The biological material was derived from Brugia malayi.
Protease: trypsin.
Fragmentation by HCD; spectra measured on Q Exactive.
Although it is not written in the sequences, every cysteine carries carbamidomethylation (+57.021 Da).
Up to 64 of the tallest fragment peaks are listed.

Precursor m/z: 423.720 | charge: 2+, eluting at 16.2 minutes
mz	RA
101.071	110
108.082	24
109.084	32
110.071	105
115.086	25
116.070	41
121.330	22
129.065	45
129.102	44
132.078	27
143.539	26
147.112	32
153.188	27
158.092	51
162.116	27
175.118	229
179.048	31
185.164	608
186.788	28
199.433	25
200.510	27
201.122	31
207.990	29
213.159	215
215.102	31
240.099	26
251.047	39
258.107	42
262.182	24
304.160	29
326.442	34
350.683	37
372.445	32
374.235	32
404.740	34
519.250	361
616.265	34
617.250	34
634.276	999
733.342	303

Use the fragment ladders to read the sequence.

Taking the precursor at m/z 423.720 with its charge of 2+, we get a neutral mass of 845.425 Da.

y series, read from the C-terminus, beginning at water plus a proton (19.018):
y1 175.118: +156.100 = R
y2 304.160: +129.042 = E
y4 519.250: +215.090 = a gap (could be N + T, or Q + S, in either order)
y5 634.276: +115.026 = D
y6 733.342: +99.066 = V
What remains between the final y ion and the whole peptide (MH+)? 113.09 = L/I

Result: LVD<215.090>ER, incomplete where a mass is shown. Each L may be isoleucine.

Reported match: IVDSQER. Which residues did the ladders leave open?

Gap 215.090 -> SQ (215.091)
Peptide mass: 845.424 Da (calculated).

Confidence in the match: 0.99
Peak assignments: 101.07 [immonium Q], 158.09 [y1-NH3], 175.12 [y1], 185.16 [a2], 213.16 [b2], 215.10 [int(VD)], 240.10 [int(QE-H2O)], 258.11 [int(QE)], 304.16 [y2], 519.25 [y4], 616.27 [y5-H2O], 617.25 [y5-NH3], 634.28 [y5], 733.34 [y6]